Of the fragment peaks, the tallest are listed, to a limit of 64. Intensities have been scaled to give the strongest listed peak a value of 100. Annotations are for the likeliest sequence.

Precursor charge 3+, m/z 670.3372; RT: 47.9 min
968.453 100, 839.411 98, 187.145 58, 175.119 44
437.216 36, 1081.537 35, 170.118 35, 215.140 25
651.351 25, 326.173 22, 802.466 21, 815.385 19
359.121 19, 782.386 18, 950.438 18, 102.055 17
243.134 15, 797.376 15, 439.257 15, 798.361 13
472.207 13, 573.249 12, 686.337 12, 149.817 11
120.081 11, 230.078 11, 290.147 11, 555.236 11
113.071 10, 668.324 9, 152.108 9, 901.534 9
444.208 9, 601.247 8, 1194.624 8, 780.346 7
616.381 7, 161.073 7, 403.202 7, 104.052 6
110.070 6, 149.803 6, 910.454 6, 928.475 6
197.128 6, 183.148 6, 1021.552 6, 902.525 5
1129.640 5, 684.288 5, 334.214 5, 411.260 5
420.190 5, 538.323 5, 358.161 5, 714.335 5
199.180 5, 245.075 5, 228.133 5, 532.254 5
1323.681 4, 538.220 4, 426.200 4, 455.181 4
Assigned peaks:
y_1	175.119
y_2	290.147
y_3	437.216
y_4	651.351
y_4++	326.173
y_5	782.386
y_6	839.411
y_7	968.453
y_8	1081.537
y_9	1194.624
y_10	1323.681
b_2	215.140
b_4	444.208
b_5	573.249
b_6	686.337
b_7	815.385
b_8	928.475
y_3-NH3	420.190
y_7-H2O	950.438
b_2-H2O	197.128
b_4-H2O	426.200
b_5-H2O	555.236
b_6-H2O	668.324
b_7-H2O	797.376
b_7-NH3	798.361
b_8-H2O	910.454
a_2	187.145
internal LN	228.133
internal ND	230.078
internal EL	243.134
internal DE	245.075
internal DEL	358.161
internal NDE	359.121
internal GMK(+86.04)	403.202
internal LNDE	472.207
imm(E)	102.055
imm(M)	104.052
imm(F)	120.081
Interpretation: TLNDELEIIEGMK(+86.04)FDR
Conf.: probable
Modifications: hydroxyisobutyrylation on K13; Elemental formula: C87H141N21O31S; Calculated mass: 2007.9823 Da; Precursor error: +3.7 ppm; Matched intensity: 77%; Bond coverage: 13 of 15; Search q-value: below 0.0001; Protein's organism: Mus musculus; Measured neutral mass: 2007.990 Da; Residues the ladder does not order: T1-L2, N3-D4

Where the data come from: The sample originates from Mus musculus. The sample was digested using trypsin. Instrument: Q Exactive Plus (fragmentation by HCD).